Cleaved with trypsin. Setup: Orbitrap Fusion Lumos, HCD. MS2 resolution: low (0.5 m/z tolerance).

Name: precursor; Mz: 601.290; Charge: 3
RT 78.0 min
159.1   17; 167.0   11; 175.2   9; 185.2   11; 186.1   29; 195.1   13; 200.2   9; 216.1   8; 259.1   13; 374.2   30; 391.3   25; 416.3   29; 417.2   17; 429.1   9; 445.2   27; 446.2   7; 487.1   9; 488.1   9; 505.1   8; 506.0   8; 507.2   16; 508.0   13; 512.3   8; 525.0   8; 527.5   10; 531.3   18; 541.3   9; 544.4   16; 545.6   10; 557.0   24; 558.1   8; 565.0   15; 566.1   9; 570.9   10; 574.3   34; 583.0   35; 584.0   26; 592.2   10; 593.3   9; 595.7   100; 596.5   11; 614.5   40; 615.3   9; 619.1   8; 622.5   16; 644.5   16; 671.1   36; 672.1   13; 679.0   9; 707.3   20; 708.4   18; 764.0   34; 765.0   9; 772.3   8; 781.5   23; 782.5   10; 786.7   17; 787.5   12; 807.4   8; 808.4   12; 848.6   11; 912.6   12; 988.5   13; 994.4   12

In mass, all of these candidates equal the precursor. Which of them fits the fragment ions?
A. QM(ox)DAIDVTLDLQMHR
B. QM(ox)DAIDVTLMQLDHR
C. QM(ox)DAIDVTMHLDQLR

Best fit: C
The counts of b and y ions that match are 9 for A, 8 for B and 12 for C.

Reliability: firm, 99%
Peak identities: 175.2 (y1), 259.1 (b2-NH3), 374.2 (b3-NH3), 391.3 (y6^2 or b3), 416.3 (y3), 445.2 (b4-NH3), 446.2 (b4-NH3 M+1), 507.2 (y8^2), 531.3 (y4), 557.0 (y9^2), 570.9 (b10-H2O^2), 595.7 (precursor-H2O^3), 614.5 (y10^2), 644.5 (y5), 671.1 (y11^2), 764.0 (y13^2), 772.3 (b7-NH3), 781.5 (y6), 782.5 (y6 M+1), 912.6 (y7)